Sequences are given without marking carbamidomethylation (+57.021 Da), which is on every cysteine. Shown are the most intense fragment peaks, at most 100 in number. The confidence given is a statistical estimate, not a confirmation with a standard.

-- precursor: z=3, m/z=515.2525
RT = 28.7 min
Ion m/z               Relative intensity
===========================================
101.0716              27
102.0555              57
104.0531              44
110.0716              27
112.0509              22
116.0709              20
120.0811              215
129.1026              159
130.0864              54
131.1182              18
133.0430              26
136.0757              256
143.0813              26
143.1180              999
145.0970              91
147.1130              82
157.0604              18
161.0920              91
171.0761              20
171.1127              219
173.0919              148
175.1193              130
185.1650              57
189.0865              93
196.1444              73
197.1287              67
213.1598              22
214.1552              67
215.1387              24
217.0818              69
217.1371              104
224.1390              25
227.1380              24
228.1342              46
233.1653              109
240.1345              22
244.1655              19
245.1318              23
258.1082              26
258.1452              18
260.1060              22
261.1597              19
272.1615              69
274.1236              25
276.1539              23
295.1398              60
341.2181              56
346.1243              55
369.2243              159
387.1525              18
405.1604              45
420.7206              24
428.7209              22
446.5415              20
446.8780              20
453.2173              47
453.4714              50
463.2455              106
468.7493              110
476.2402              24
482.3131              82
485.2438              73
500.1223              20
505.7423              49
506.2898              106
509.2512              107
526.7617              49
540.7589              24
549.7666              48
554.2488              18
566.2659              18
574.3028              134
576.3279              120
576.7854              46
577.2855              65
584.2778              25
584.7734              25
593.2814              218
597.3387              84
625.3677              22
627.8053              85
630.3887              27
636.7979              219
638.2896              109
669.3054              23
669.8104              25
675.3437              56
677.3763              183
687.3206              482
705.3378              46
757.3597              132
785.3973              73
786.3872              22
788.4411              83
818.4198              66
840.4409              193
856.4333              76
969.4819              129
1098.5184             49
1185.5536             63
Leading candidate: GITSSEEYTLCKR
Probability correct: 99%
Other possibilities: nothing close
Mods: only the fixed ones; Mass error: +0.6 ppm; Explained intensity: 54%; Cleavages seen: 10 of 12; Source protein: Probable helicase with zinc finger domain (HELZ, P42694); Location: 174-186; Neutral mass: 1542.736 Da; Residues whose order the peaks leave open: G1-I2, C11-K12
What each peak is:
175.1193  y1
463.2455  y3
576.3279  y4
677.3763  y5
840.4409  y6
420.7206  y6^2
969.4819  y7
485.2438  y7^2
1098.5184  y8
549.7666  y8^2
1185.5536  y9
593.2814  y9^2
636.7979  y10^2
687.3206  y11^2
171.1127  b2
272.1615  b3
476.2402  y7-18^2
540.7589  y8-18^2
584.2778  y9-18^2
584.7734  y9-17^2
143.1180  a2
244.1655  a3
509.2512  prec-18^3
161.0920  internal TS-28
171.0761  internal TS-18
189.0865  internal TS
197.1287  internal IT-18
215.1387  internal IT
217.0818  internal SE
274.1236  internal LC
346.1243  internal SEE
405.1604  internal TSSE
102.0555  imm. E
133.0430  imm. C(cam)
136.0757  imm. Y

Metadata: The sample is from Homo sapiens. The proteins underwent trypsin digestion. Peptide fragmentation: HCD.